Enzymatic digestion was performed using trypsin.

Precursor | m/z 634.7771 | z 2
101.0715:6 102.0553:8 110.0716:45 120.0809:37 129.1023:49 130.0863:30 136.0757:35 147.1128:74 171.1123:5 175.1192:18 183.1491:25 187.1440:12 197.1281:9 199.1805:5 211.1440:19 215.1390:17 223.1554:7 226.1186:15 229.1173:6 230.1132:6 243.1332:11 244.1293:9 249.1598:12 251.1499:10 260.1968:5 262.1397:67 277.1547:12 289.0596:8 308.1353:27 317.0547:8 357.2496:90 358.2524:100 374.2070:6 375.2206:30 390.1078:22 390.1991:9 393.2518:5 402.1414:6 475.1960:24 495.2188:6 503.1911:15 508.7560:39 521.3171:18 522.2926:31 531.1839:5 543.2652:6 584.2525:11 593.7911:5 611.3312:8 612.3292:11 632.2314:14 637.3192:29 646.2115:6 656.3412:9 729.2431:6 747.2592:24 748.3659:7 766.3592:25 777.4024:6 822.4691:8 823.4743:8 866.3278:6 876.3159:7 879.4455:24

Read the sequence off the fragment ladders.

Precursor: m/z 634.7771; charge: 2+; neutral mass: 1267.540 Da.

y series, read from the C-terminus, starting from water plus a proton (19.018):
y1 147.1128: +128.0950 = K
y2 262.1397: +115.0269 = D
y3 375.2206: +113.0809 = L/I
y4 522.2926: +147.0720 = F
y5 637.3192: +115.0266 = D
y6 766.3592: +129.0400 = E
y7 879.4455: +113.0863 = L/I
What remains between the final y ion and the whole peptide (MH+)? 389.10 = a gap of unknown composition

Reading the b ions from the N-terminus, with a proton (1.007) as the start:
b 390.1078: +389.1005 = a gap of unknown composition
b 503.1911: +113.0833 = L/I
b 632.2314: +129.0403 = E
b 747.2592: +115.0278 = D

From these steps alone: [gap 389.1005]LEDFLDK. Each L may be isoleucine.

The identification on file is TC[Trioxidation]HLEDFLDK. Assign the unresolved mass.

389.1005 = TC[Trioxidation]H (calculated 389.101)
The whole peptide comes to 1267.539 Da, against 1267.540 measured.

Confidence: strong, 90%
Matched peaks: 147.1128 y1+ | 262.1397 y2+ | 129.1023 y1-H2O+ | 110.0716 imm. H | 508.7560 y8++ | 120.0809 imm. F | 522.2926 y4+ | 375.2206 y3+ | 130.0863 y1-NH3+ | 637.3192 y5+ | 766.3592 y6+ | 879.4455 y7+ | 475.1960 a4+ | 747.2592 b6+ | 390.1078 b3+ | 215.1390 int(LE-CO) | 503.1911 b4+ | 632.2314 b5+ | 243.1332 int(LE) | 584.2525 y9++ | 251.1499 int(HL) | 244.1293 y2-H2O+ | 289.0596 int(C[Trioxidation]H) | 102.0553 imm. E | 223.1554 int(HL-CO) | 876.3159 b7-H2O+ | 229.1173 int(LD) | 495.2188 int(HLED) | 402.1414 int(C[Trioxidation]HL) | 531.1839 int(C[Trioxidation]HLE)